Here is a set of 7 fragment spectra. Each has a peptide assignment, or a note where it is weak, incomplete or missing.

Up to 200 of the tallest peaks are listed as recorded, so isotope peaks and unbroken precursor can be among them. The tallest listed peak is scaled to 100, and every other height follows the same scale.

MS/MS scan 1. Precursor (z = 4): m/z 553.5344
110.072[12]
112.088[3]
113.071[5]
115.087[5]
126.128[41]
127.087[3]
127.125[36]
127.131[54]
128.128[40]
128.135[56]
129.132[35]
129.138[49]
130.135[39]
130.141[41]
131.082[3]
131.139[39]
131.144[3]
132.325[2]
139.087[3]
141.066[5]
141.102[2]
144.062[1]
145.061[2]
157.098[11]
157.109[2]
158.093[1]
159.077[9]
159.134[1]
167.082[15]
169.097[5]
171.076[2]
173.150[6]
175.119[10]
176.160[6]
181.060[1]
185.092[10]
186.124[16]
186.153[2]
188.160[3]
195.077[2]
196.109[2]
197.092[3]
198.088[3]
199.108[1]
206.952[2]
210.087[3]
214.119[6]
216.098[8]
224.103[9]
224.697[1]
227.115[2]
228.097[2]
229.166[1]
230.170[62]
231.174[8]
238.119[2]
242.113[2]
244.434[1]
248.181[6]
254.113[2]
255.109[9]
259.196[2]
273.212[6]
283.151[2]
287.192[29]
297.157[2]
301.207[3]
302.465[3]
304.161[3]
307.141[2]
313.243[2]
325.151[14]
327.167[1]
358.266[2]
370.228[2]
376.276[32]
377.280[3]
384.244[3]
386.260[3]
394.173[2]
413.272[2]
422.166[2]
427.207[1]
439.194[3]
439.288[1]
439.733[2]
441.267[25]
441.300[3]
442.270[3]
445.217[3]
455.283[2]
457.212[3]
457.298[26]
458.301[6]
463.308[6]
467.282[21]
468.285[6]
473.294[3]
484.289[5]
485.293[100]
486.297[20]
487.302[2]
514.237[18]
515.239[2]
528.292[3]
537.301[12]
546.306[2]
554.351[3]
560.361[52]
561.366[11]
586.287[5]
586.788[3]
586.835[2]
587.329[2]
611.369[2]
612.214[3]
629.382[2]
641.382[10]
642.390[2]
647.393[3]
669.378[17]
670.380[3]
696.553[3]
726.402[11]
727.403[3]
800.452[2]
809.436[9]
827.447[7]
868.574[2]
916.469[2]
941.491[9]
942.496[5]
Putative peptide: (tmt)-GPTPSGTNVGS(ph)SGRSPSK(tmt)
Confidence: toss-up, 40%
Other candidates: (tmt)-GPTPSGTNVGSSGRS(ph)PSK(tmt) - long shot, 30%; (tmt)-GPTPSGTNVGSS(ph)GRSPSK(tmt) - long shot, 25%
These differ only in where the modification sits.
Explained peaks, assuming the first: 112.088 (Imm-R-NH3), 126.128 (reporter), 127.125 (reporter), 127.131 (reporter), 128.128 (reporter), 128.135 (reporter), 129.132 (reporter), 129.138 (reporter), 130.135 (reporter), 130.141 (reporter), 131.082 (int. GT-CO), 131.139 (reporter), 131.144 (reporter), 141.066 (int. GT-H2O), 145.061 (int. SG), 157.098 (int. VG), 159.077 (int. GT), 167.082 (int. PS-H2O), 185.092 (int. PS), 186.124 (int. NV-CO), 198.088 (int. TN-H2O), 199.108 (int. PT), 214.119 (int. NV), 216.098 (int. TN), 224.103 (int. PSG-H2O), 230.170 (cleaved tag), 231.174 (cleaved tag isotope), 242.113 (int. PSG), 259.196 (a1+), 287.192 (b1+), 358.266 (y1-H2O+), 376.276 (y1+), 377.280 (y1+ isotope), 384.244 (b2+), 457.212 (int. PSGTN), 457.298 (a3+), 458.301 (a3+ isotope), 463.308 (y2+), 467.282 (b3-H2O+), 468.285 (b3-H2O+ isotope), 485.293 (b3+), 486.297 (b3+ isotope), 487.302 (b3+ 2nd isotope), 537.301 (y9-H3PO4++), 560.361 (y3+), 561.366 (y3+ isotope), 586.287 (y9++), 586.788 (y9++ isotope), 586.835 (y10-H3PO4++), 587.329 (y10-H3PO4++ isotope), 629.382 (y4-H2O+), 641.382 (a5+), 642.390 (a5+ isotope), 647.393 (y4+), 669.378 (b5+), 670.380 (b5+ isotope), 726.402 (b6+), 727.403 (b6+ isotope), 809.436 (b7-H2O+), 827.447 (b7+), 941.491 (b8+), 942.496 (b8+ isotope)

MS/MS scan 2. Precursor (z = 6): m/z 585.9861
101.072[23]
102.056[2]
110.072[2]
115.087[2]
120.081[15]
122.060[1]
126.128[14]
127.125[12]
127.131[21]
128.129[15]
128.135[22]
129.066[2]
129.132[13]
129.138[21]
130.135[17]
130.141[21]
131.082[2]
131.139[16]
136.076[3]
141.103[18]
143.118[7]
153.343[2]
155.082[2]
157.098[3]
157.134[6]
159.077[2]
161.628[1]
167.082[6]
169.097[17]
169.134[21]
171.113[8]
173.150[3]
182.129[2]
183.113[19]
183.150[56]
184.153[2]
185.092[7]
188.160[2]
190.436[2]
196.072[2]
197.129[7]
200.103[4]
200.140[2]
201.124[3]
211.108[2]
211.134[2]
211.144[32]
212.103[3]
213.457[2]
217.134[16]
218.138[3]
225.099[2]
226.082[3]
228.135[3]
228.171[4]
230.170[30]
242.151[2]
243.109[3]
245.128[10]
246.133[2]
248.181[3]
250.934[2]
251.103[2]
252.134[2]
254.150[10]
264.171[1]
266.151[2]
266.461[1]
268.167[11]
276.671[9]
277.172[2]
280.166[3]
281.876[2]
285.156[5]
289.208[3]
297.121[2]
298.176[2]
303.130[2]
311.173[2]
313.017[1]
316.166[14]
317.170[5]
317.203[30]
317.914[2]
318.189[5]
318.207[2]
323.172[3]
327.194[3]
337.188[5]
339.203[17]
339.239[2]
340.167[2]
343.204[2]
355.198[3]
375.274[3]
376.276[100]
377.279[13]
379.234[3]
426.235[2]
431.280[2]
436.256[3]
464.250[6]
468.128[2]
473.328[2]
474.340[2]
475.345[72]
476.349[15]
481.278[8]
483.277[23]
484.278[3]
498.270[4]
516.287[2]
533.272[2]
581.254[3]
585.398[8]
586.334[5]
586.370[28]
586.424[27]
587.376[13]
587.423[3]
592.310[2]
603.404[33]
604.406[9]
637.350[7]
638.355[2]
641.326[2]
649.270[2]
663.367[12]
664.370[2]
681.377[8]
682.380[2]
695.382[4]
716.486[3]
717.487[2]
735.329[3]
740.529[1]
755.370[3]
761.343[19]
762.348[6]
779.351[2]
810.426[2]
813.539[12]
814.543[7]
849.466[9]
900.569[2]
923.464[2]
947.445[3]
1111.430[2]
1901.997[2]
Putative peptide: no confident match

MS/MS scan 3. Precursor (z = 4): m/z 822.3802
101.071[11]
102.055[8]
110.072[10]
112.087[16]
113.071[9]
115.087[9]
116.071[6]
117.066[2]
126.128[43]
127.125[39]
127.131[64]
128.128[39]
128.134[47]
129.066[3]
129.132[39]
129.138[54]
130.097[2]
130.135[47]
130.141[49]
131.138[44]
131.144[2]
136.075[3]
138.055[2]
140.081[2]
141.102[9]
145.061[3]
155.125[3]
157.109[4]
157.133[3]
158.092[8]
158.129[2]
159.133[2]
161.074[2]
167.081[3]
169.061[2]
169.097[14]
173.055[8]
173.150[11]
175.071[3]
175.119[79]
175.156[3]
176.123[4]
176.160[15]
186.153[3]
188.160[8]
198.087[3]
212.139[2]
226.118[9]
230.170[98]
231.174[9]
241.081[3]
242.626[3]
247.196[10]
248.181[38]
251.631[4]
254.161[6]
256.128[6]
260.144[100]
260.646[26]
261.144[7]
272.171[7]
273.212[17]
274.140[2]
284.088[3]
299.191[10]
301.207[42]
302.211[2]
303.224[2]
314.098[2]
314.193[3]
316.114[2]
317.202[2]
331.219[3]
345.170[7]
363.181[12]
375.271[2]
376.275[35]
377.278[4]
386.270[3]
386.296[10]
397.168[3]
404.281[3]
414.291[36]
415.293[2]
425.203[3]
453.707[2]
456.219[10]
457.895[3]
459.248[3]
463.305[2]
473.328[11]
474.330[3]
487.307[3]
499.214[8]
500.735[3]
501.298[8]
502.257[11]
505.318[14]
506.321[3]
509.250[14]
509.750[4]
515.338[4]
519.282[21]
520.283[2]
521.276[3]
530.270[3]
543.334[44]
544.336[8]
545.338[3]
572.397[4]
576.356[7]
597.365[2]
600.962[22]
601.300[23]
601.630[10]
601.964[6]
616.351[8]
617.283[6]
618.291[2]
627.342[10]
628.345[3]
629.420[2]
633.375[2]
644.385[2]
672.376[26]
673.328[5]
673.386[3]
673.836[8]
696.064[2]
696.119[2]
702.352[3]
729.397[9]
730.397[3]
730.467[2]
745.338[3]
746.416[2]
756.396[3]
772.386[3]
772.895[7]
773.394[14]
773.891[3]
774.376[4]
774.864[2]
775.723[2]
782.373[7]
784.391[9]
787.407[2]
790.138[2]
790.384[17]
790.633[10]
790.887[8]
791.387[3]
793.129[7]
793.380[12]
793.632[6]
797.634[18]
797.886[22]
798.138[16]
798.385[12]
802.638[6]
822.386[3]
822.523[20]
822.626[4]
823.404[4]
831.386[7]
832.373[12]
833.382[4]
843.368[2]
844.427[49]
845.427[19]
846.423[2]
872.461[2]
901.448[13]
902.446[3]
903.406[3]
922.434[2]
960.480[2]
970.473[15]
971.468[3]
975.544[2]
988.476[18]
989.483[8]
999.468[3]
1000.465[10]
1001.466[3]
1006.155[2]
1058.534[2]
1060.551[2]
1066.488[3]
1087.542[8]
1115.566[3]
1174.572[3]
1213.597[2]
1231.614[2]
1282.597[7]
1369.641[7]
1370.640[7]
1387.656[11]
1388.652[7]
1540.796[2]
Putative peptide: unknown

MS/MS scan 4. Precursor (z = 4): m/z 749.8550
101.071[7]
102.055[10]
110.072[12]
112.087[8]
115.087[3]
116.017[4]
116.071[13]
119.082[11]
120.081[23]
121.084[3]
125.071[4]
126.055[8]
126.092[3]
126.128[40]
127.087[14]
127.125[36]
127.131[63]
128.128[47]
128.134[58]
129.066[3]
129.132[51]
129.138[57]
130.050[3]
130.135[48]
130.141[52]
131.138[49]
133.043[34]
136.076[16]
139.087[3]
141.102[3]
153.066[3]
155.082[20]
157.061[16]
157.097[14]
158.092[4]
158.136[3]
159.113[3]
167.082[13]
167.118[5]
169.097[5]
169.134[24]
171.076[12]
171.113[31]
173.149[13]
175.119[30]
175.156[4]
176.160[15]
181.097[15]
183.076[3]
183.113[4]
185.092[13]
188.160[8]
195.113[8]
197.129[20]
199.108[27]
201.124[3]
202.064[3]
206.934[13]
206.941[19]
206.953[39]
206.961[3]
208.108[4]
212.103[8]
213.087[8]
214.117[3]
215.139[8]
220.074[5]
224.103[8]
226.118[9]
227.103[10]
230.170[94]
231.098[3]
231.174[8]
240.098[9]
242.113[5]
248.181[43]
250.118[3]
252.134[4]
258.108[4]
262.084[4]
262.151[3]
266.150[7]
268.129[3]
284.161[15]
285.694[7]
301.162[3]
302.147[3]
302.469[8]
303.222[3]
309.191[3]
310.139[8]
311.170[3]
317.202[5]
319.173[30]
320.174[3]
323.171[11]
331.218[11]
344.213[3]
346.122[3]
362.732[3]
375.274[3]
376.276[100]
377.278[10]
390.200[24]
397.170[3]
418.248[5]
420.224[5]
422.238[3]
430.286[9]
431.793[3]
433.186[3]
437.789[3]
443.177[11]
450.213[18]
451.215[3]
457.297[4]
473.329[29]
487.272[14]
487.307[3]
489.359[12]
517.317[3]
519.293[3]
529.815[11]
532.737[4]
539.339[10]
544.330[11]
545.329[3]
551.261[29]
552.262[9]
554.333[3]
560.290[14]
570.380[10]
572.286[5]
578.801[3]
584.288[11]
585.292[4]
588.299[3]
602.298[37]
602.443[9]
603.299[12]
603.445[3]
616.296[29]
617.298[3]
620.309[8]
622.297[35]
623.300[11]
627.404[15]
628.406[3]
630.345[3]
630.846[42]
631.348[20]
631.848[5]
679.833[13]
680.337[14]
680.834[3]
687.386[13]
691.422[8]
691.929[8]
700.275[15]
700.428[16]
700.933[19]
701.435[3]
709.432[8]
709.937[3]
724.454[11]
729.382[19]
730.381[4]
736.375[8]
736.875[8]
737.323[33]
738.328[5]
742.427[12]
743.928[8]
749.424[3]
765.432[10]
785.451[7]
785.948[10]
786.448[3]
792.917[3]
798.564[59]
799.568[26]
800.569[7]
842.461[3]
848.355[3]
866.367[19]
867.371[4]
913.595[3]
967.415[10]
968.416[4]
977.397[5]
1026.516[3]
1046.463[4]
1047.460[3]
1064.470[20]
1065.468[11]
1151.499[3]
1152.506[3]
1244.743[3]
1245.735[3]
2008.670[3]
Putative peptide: (tmt)-SLS(ph)K(tmt)SDSDLLTC(cam)SPTEDATMGSR
Confidence: toss-up, 50%
Other candidates: (tmt)-SLSK(tmt)S(ph)DSDLLTC(cam)SPTEDATMGSR - toss-up, 40%; (tmt)-SLSK(tmt)SDS(ph)DLLTC(cam)SPTEDATMGSR - long shot, 5%
These differ only in where the modification sits.
Explained peaks, assuming the first: 102.055 (Imm-E), 112.087 (Imm-R-NH3), 126.128 (reporter), 127.125 (reporter), 127.131 (reporter), 128.128 (reporter), 128.134 (reporter), 129.132 (reporter), 129.138 (reporter), 130.135 (reporter), 130.141 (reporter), 131.138 (reporter), 133.043 (Imm-C(cam)), 158.092 (y1-NH3+), 175.119 (y1+), 230.170 (cleaved tag), 231.174 (cleaved tag isotope), 262.151 (y2+), 301.162 (y3-H2O+), 302.147 (y3-NH3+), 317.202 (b1+), 319.173 (y3+), 320.174 (y3+ isotope), 430.286 (b2+), 433.186 (y4-NH3+), 450.213 (y4+), 451.215 (y4+ isotope), 529.815 (b6-H3PO4++), 532.737 (y10++), 551.261 (y5+), 552.262 (y5+ isotope), 578.801 (b6++), 622.297 (y6+), 623.300 (y6+ isotope), 630.846 (b8-H3PO4++), 631.348 (b8-H3PO4++ isotope), 631.848 (b8-H3PO4++ 2nd isotope), 679.833 (b8++), 680.337 (b8++ isotope), 680.834 (b8++ 2nd isotope), 687.386 (b9-H3PO4++), 736.375 (b9++), 736.875 (b9++ isotope), 737.323 (y7+), 738.328 (y7+ isotope), 743.928 (b10-H3PO4++), 792.917 (b10++), 848.355 (y8-H2O+), 866.367 (y8+), 867.371 (y8+ isotope), 967.415 (y9+), 968.416 (y9+ isotope), 1046.463 (y10-H2O+), 1047.460 (y10-H2O+ isotope), 1064.470 (y10+), 1065.468 (y10+ isotope), 1151.499 (y11+), 1152.506 (y11+ isotope)

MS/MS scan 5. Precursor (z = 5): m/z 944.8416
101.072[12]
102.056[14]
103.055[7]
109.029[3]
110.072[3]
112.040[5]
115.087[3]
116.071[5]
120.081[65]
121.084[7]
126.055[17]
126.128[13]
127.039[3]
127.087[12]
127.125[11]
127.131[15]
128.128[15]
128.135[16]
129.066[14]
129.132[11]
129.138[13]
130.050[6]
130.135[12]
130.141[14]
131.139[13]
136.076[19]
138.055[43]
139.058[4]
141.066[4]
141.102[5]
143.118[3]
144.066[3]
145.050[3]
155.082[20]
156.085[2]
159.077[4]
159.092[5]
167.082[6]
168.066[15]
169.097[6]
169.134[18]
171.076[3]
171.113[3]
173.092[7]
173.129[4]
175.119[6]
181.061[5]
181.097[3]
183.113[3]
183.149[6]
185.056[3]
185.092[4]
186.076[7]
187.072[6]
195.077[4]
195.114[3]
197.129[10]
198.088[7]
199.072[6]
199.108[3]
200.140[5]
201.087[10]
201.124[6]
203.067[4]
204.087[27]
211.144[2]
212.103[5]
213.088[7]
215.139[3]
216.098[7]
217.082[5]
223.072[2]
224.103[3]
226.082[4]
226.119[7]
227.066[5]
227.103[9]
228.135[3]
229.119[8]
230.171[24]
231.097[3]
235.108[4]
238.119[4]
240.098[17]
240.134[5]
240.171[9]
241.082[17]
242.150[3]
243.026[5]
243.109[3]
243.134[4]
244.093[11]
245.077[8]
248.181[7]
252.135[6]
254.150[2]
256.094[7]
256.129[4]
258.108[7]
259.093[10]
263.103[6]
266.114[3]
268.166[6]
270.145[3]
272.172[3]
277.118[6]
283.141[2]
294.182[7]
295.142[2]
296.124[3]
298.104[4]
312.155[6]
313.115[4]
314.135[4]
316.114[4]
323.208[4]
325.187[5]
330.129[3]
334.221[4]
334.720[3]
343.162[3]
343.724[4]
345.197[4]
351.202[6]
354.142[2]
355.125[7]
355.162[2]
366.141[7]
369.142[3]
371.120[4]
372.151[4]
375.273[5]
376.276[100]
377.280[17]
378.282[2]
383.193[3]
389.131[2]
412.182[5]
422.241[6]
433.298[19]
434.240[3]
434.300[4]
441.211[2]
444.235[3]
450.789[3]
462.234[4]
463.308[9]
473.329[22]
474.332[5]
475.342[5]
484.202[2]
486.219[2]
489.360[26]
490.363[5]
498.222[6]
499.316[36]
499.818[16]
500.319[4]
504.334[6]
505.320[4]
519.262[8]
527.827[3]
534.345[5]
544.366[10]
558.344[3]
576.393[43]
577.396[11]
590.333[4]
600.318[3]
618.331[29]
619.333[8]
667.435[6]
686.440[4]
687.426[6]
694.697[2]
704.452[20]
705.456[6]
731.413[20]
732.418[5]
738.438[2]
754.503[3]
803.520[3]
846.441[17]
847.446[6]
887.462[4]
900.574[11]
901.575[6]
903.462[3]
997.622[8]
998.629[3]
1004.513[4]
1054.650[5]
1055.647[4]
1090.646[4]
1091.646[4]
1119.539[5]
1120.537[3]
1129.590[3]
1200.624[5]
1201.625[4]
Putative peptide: not identified

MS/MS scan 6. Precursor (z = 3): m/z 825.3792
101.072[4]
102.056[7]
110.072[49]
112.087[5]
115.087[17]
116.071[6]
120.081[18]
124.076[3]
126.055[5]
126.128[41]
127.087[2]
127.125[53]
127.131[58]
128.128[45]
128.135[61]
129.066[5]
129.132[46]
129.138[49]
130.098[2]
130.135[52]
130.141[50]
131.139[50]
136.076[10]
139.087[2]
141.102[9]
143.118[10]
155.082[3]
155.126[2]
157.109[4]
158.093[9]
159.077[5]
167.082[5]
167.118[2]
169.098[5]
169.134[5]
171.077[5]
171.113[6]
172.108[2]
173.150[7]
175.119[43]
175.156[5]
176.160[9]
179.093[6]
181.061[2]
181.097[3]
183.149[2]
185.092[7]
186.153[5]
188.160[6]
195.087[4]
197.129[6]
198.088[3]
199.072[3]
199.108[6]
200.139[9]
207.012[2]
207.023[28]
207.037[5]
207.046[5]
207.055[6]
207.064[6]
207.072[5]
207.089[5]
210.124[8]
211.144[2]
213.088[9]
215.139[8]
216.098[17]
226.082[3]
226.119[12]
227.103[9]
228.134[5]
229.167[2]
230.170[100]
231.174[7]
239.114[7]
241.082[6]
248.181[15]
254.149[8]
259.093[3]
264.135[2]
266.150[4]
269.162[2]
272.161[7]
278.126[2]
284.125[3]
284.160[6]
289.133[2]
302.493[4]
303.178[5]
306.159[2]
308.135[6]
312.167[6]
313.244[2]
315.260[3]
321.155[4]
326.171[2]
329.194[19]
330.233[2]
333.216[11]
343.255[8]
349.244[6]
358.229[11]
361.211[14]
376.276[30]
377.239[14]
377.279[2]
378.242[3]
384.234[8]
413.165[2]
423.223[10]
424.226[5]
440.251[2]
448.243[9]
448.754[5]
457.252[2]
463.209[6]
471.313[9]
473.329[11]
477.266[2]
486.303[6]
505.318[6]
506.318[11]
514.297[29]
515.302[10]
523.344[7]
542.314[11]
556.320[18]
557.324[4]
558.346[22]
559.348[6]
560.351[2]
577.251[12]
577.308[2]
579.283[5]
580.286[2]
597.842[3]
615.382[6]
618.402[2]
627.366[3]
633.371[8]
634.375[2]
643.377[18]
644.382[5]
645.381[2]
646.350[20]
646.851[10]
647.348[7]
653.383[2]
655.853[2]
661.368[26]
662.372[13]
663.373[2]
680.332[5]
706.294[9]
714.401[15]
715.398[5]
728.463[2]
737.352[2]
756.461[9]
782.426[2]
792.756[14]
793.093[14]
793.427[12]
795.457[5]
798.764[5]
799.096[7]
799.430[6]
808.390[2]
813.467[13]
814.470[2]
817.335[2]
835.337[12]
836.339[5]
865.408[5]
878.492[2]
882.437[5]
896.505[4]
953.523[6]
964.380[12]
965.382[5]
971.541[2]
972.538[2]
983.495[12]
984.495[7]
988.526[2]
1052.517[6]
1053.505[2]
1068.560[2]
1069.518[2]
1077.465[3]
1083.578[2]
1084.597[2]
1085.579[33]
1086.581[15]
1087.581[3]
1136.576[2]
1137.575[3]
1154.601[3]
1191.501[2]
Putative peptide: (tmt)-QLSSS(ph)VTGLTNIEEENC(cam)QR
Confidence: toss-up, 40%
Other candidates: (tmt)-QLSS(ph)SVTGLTNIEEENC(cam)QR - long shot, 35%; (tmt)-QLSSSVT(ph)GLTNIEEENC(cam)QR - long shot, 5%
These differ only in where the modification sits.
Explained peaks, assuming the first: 101.072 (Imm-Q), 102.056 (Imm-E), 112.087 (Imm-R-NH3), 126.128 (reporter), 127.125 (reporter), 127.131 (reporter), 128.128 (reporter), 128.135 (reporter), 129.132 (reporter), 129.138 (reporter), 130.135 (reporter), 130.141 (reporter), 131.139 (reporter), 157.109 (y1-H2O+), 158.093 (y1-NH3+), 175.119 (y1+), 230.170 (cleaved tag), 231.174 (cleaved tag isotope), 289.133 (y4++), 303.178 (y2+), 330.233 (a1+), 358.229 (b1+), 463.209 (y3+), 471.313 (b2+), 558.346 (b3+), 559.348 (b3+ isotope), 560.351 (b3+ 2nd isotope), 577.251 (y4+), 627.366 (b4-H2O+), 706.294 (y5+), 714.401 (b5-H3PO4+), 715.398 (b5-H3PO4+ isotope), 813.467 (b6-H3PO4+), 814.470 (b6-H3PO4+ isotope), 817.335 (y6-H2O+), 835.337 (y6+), 836.339 (y6+ isotope), 964.380 (y7+), 965.382 (y7+ isotope), 971.541 (b8-H3PO4+), 972.538 (b8-H3PO4+ isotope), 1069.518 (b8+), 1077.465 (y8+), 1191.501 (y9+)

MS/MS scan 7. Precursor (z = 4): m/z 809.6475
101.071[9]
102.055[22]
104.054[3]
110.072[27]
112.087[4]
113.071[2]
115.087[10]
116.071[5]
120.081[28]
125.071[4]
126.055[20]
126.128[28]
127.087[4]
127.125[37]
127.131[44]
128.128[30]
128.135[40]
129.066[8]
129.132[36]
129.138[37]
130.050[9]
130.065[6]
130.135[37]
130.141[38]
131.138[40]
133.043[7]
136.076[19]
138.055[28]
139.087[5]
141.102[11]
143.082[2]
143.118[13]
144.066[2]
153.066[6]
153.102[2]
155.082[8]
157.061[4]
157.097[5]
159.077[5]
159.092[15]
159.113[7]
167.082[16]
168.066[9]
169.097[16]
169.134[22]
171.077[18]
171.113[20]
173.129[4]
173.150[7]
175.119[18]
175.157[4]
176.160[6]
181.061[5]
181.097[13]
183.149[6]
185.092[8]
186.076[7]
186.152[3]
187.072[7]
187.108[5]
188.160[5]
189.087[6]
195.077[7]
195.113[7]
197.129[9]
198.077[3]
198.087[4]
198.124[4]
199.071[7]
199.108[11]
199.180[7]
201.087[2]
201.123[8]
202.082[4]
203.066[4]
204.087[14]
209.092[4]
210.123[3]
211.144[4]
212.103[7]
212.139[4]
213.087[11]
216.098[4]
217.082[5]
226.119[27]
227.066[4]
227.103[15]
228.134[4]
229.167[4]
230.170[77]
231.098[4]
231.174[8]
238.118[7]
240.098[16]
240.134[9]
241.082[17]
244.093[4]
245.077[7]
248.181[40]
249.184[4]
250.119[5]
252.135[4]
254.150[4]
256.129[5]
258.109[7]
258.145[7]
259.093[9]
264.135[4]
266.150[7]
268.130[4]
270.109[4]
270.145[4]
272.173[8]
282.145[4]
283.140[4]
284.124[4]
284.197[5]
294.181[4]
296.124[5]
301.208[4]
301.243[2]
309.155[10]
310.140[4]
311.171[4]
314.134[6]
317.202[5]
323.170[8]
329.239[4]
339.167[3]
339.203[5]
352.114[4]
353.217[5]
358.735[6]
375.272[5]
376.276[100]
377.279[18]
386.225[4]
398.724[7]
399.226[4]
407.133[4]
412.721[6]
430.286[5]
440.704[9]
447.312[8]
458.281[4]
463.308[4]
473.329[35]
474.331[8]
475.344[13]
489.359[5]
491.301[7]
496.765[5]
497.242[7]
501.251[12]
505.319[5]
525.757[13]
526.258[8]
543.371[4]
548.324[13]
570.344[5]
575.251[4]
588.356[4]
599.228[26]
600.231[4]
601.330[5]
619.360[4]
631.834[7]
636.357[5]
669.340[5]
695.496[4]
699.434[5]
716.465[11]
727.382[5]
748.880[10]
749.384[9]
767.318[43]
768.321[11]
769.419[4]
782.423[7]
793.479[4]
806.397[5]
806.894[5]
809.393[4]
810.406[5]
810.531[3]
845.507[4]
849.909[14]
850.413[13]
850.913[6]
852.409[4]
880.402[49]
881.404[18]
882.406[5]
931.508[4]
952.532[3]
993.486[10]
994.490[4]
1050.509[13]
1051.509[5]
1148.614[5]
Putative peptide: no reliable match

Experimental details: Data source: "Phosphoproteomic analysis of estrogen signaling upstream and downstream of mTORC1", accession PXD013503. Species sampled: Homo sapiens. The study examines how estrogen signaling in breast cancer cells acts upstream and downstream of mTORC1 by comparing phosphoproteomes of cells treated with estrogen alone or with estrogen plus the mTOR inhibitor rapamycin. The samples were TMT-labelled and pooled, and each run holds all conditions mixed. Data acquired on Q Exactive.